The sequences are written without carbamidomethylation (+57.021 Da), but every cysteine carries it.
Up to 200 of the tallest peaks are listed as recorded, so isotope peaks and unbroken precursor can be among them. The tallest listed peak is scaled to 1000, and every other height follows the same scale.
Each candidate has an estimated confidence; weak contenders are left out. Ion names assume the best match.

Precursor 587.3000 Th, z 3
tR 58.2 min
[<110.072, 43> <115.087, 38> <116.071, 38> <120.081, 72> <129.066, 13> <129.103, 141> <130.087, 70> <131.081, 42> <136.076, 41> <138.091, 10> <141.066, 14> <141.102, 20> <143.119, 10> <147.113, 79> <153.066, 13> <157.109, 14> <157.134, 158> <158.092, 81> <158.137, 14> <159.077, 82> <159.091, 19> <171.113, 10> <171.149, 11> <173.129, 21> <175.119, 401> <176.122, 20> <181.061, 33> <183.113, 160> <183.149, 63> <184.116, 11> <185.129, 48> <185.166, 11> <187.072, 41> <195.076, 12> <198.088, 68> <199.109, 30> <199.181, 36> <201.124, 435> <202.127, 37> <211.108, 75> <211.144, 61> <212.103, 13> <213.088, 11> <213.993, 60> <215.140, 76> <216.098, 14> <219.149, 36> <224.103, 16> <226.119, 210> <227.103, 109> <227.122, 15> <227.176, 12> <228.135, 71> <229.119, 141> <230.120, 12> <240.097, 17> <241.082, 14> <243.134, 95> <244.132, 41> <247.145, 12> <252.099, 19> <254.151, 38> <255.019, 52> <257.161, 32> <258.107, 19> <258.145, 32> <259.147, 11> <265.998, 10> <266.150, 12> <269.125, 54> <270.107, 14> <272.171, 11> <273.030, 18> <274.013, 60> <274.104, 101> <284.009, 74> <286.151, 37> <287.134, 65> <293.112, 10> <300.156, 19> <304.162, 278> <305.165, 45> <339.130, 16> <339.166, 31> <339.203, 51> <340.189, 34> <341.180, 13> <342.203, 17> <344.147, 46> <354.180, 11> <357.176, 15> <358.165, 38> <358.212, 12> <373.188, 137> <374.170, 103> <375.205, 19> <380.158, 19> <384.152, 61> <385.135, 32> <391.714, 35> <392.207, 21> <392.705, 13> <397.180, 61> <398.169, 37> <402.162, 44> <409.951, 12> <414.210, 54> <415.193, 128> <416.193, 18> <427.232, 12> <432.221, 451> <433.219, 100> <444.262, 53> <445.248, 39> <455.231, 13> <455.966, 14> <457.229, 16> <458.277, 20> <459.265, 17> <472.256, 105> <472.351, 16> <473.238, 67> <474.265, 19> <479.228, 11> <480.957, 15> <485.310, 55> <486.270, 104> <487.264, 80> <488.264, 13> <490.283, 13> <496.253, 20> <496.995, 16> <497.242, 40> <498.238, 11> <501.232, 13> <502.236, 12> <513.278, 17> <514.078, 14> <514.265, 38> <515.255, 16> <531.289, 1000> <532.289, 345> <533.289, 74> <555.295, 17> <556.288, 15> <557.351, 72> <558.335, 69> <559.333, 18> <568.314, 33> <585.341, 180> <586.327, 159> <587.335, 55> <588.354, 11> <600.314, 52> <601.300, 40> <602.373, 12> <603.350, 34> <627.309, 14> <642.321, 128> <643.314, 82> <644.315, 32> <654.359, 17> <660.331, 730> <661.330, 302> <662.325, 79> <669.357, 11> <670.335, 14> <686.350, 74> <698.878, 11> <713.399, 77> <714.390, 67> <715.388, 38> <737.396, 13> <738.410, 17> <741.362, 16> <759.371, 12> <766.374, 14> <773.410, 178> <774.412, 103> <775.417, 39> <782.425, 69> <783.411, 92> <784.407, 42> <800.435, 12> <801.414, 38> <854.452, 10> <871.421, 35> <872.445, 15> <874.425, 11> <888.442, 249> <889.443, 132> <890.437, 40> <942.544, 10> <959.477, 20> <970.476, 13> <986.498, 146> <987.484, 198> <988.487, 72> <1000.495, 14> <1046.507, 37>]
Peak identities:
120.081 → imm F
131.081 → int. SA-CO
141.066 → int. SA-H2O
157.109 → y1-H2O
158.092 → y1-NH3
159.077 → int. SA
175.119 → y1
176.122 → y1+i
183.149 → a2
187.072 → int. AD
201.124 → int. VQ(+0.98)-CO
202.127 → int. VQ(+0.98)-CO+i
211.144 → b2
215.140 → int. LE-CO
219.149 → int. FV-CO
226.119 → int. PQ
227.122 → int. PQ+i
228.135 → int. VQ
229.119 → int. VQ(+0.98)
230.120 → int. VQ(+0.98)+i
240.097 → int. QE-H2O
243.134 → int. LE
247.145 → int. FV
258.107 → int. QE
266.150 → y4^2
274.104 → int. SAD
286.151 → y2-H2O
287.134 → y2-NH3
300.156 → int. ADL
304.162 → y2
305.165 → y2+i
339.166 → int. EVQ-H2O
339.203 → b3
342.203 → int. LEV
357.176 → int. EVQ
373.188 → int. PQF
375.205 → int. QFV
414.210 → y3-H2O
415.193 → y3-NH3
416.193 → y3-NH3+i
432.221 → y3
457.229 → int. DLEV
458.277 → a4
472.256 → int. PQFV
486.270 → b4
513.278 → y4-H2O
514.265 → y4-NH3
531.289 → y4
532.289 → y4+i
533.289 → y4+2i
568.314 → b5-NH3
585.341 → b5
601.300 → int. PQFVQ(+0.98)
642.321 → y5-H2O
660.331 → y5
661.330 → y5+i
766.374 → y13-H2O^2
773.410 → y6
774.412 → y6+i
775.417 → y6+2i
783.411 → b7-H2O
801.414 → b7
871.421 → y7-NH3
872.445 → b8
888.442 → y7
889.443 → y7+i
959.477 → y8
987.484 → b9
988.487 → b9+i
1046.507 → y9
Matches:
  LPQFVQ(+0.98)SADLEVQER: 0.95
Mods: deamidation on Q6; Elemental formula: C77H122N20O27; Monoisotopic mass: 1758.8788 Da; Bonds covered: 13 of 14; Taxon: Homo sapiens; Measured neutral mass: 1758.878 Da; Residues the ladder does not order: L1-P2

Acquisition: Species: Homo sapiens. enzyme=trypsin. Fragmentation = HCD.